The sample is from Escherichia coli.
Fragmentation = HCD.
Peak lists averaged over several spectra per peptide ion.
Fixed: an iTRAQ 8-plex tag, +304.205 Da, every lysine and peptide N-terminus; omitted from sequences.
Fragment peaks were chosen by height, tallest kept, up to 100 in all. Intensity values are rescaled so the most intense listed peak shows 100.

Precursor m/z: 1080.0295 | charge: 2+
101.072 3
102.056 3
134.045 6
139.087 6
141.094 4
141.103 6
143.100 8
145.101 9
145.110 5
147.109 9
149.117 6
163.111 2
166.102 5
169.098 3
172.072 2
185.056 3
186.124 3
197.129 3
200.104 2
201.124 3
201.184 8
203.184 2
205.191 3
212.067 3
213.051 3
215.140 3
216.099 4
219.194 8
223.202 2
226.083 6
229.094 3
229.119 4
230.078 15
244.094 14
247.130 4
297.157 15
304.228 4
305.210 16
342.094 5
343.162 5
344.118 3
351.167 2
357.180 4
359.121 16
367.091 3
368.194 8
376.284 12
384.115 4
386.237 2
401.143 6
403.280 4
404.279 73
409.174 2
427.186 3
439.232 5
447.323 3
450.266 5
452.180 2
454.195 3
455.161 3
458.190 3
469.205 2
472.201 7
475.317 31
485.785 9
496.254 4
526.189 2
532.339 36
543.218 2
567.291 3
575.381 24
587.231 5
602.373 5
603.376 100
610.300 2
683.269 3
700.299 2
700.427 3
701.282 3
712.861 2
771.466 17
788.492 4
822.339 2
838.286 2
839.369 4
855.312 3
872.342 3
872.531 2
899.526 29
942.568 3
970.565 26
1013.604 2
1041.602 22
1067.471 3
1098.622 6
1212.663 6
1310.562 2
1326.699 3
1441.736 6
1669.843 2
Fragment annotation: {"y1": 134.05, "y2": 247.13, "b1": 404.28, "b2": 475.32, "b3": 532.34, "b4": 603.38, "b5": 700.43, "b6": 771.47, "b7": 899.53, "b8": 970.57, "b9": 1041.60, "b10": 1098.62, "b11": 1212.66, "b12": 1326.70, "b13": 1441.74, "b15": 1669.84, "y2-H2O": 229.12, "y4-H2O": 472.20, "y5-H2O": 587.23, "a1": 376.28, "a2": 447.32, "a4": 575.38, "a8": 942.57, "a9": 1013.60, "internal AP-CO": 141.10, "internal AP": 169.10, "internal GN": 172.07, "internal AQ": 200.10, "internal NE-CO": 216.10, "internal NE-H2O": 226.08, "internal NN": 229.09, "internal ND": 230.08, "internal NE": 244.09, "internal PAQ": 297.16, "internal NDL": 343.16, "internal NND": 344.12, "internal NEL": 357.18, "internal DNE": 359.12, "internal APAQ": 368.19, "internal GNND": 401.14, "internal PAQAA": 439.23, "internal NDLD": 458.19, "internal PAQAAG": 496.25, "imm(Q)": 101.07, "imm(E)": 102.06, "intact tag": 305.21}
Peptide: VAGAPAQAAGNNDLDNELD - secure, 99%
Modifications: only the fixed ones | Chemical formula: C82[13C]7H143N26[15N]O35 | Theoretical neutral mass: 2158.0445 Da | Intensity explained: 74% | Order not shown by the fragments: L14-D15, N16-E17